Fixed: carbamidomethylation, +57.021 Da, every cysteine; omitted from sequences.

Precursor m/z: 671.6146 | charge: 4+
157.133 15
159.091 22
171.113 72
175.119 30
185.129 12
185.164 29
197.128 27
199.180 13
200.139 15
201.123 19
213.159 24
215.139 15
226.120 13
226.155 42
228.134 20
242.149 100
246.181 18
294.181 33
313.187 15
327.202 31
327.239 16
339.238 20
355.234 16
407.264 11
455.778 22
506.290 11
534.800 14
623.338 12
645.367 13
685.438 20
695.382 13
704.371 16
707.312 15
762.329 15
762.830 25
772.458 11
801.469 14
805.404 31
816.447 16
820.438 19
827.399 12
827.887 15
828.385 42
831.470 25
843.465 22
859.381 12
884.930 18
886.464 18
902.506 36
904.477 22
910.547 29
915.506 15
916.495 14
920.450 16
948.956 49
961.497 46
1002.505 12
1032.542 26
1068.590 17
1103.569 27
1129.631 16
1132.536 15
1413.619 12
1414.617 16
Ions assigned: 246.181 y2 +VK | 915.506 y9 | 226.155 b2 +PK | 339.238 b3 +I | 695.382 b13²⁺ | 816.447 b15²⁺ +LE | 961.497 b18-H2O²⁺ | 159.091 immonium W
Suggested sequence: PKINGNEIRPGNVLEHNGGLWAAVK (0.90)
PTMs: none; Error: -2.3 ppm; Cleavages seen: 6 of 24; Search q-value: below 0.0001; Measured neutral mass: 2682.429 Da; Order not shown by the fragments: P1-K2, N4-V13, L14-E15, N17-A23, V24-K25

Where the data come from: The study's record names Alteromonas macleodii and Ruegeria pomeroyi DSS-3. Experimental condition: strain: DSS-3; material: cells; medium: glucose + acetate. Digestion was done with trypsin. Measurements were performed with Orbitrap Fusion as the instrument.